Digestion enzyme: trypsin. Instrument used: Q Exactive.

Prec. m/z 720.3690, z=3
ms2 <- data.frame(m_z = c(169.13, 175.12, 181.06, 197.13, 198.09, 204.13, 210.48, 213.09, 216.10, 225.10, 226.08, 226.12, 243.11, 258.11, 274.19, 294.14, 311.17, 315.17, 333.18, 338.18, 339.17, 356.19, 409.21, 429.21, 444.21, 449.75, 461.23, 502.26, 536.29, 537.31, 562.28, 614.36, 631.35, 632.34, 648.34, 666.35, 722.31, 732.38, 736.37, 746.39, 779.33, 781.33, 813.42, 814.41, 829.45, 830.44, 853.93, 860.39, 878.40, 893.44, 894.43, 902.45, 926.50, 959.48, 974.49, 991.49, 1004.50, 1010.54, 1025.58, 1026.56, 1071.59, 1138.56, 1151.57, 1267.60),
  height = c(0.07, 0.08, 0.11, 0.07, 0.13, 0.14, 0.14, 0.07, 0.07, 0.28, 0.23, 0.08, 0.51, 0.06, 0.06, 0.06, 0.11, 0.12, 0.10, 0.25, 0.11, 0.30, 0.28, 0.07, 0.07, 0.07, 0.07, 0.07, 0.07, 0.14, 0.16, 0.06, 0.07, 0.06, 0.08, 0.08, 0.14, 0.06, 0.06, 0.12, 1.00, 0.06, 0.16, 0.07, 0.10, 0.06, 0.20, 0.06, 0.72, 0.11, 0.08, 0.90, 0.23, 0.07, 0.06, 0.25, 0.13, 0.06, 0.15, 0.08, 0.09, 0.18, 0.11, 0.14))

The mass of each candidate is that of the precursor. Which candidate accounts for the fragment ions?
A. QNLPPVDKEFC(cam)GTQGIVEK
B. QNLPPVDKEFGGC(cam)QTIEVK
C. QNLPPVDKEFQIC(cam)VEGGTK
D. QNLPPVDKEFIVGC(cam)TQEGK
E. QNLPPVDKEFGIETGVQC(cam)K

D
Count of matched b and y ions: 7 for A, 7 for B, 7 for C, 14 for D and 8 for E.

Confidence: 99%
Matched peaks: [(169.13, "int. PV-CO"), (197.13, "int. PV"), (204.13, "y2"), (225.10, "b2-H2O"), (226.08, "b2-NH3"), (243.11, "b2"), (258.11, "int. QE"), (315.17, "y3-H2O"), (333.18, "y3"), (338.18, "b3-H2O"), (339.17, "b3-NH3"), (356.19, "b3"), (409.21, "int. PPVD"), (444.21, "y4-NH3"), (461.23, "y4"), (502.26, "b9-H2O²⁺"), (537.31, "int. PPVDK"), (562.28, "y5"), (632.34, "b6-NH3"), (666.35, "int. PPVDKE"), (722.31, "y6"), (746.39, "b7-H2O"), (779.33, "y7"), (853.93, "y15²⁺"), (860.39, "y8-H2O"), (878.40, "y8"), (893.44, "y16-H2O²⁺"), (902.45, "y16²⁺"), (991.49, "y9"), (1004.50, "b9-NH3"), (1138.56, "y10"), (1151.57, "b10-NH3"), (1267.60, "y11")]